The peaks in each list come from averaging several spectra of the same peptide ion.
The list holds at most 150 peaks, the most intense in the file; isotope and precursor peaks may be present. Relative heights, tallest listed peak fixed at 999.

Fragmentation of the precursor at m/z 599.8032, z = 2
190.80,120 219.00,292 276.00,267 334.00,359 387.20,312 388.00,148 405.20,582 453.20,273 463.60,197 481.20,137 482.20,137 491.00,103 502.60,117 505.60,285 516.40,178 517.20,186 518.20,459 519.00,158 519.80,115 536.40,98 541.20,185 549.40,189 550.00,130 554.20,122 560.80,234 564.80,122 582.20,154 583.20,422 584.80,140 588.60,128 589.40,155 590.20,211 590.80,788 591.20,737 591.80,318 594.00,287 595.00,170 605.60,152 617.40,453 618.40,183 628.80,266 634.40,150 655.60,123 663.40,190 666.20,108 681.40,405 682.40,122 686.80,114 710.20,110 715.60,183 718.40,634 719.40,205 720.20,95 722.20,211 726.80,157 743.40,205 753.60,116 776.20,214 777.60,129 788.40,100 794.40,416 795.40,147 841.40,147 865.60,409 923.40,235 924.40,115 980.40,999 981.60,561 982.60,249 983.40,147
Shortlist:
1) AFDFTVLEEK [0.99]
Mods: none; Elemental formula: C56H83N11O18; Calculated monoisotopic mass: 1197.5918 Da; Intensity explained: 49%
Annotation: 276.00: y2 +EK, 405.20: y3 +E, 518.20: y4 +L, 617.40: y5 +V, 718.40: y6 +T, 865.60: y7 +F, 980.40: y8 +D, 491.00: y8++, 219.00: b2 +AF, 334.00: b3 +D, 481.20: b4 +F, 582.20: b5 +T, 681.40: b6 +V, 794.40: b7 +L, 923.40: b8 +E, 453.20: a4, 590.80: prec-H2O++, 618.40: y5 isotope, 682.40: b6 isotope, 719.40: y6 isotope, 795.40: b7 isotope, 924.40: b8 isotope, 981.60: y8 isotope

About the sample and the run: Species of origin: Danio rerio. Which fragmentation method? CID. Expect fragment mass errors of up to 0.5 m/z.